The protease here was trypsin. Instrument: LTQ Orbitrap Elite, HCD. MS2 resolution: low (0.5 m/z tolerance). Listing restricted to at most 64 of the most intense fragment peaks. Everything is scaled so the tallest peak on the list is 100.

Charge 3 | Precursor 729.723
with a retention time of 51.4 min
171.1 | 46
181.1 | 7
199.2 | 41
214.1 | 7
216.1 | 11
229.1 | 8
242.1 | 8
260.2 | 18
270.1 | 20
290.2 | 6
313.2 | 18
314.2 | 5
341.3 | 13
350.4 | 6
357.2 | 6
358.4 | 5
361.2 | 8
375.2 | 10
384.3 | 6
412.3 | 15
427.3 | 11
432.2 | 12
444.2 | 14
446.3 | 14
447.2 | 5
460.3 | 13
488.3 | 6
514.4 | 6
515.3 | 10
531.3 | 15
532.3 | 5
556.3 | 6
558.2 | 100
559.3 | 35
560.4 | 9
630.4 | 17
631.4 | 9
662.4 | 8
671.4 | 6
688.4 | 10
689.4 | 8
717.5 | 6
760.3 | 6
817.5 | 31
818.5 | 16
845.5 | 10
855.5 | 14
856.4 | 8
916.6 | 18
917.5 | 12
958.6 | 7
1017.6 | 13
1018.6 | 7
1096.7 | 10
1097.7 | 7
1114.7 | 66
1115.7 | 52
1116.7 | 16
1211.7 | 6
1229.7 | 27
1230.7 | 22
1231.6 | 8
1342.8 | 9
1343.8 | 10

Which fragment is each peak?
260.2 y2 +IK; 375.2 y3 +D; 446.3 y4 +A; 688.4 y6 +EL; 817.5 y7 +E; 916.6 y8 +V; 1017.6 y9 +T; 1114.7 y10 +P; 558.2 y10²⁺; 1229.7 y11 +D; 1342.8 y12 +L; 199.2 b2 +VV; 270.1 b3 +A; 341.3 b4 +A; 412.3 b5 +A; 630.4 b7 +FA; 717.5 b8 +S; 845.5 b9 +Q; 958.6 b10 +L; 357.2 y3-H2O; 671.4 y6-NH3; 1211.7 y11-H2O; 181.1 b2-H2O; 171.1 a2; 384.3 a5; 531.3 a6; 559.3 y5 or b6; 447.2 y4 isotope; 631.4 b7 isotope; 818.5 y7 isotope; 917.5 y8 isotope; 1018.6 y9 isotope; 1115.7 y10 isotope; 1230.7 y11 isotope

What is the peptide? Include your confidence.
VVAAAFASQLDPTVEELADIK
P(correct): 99%
Also possible: none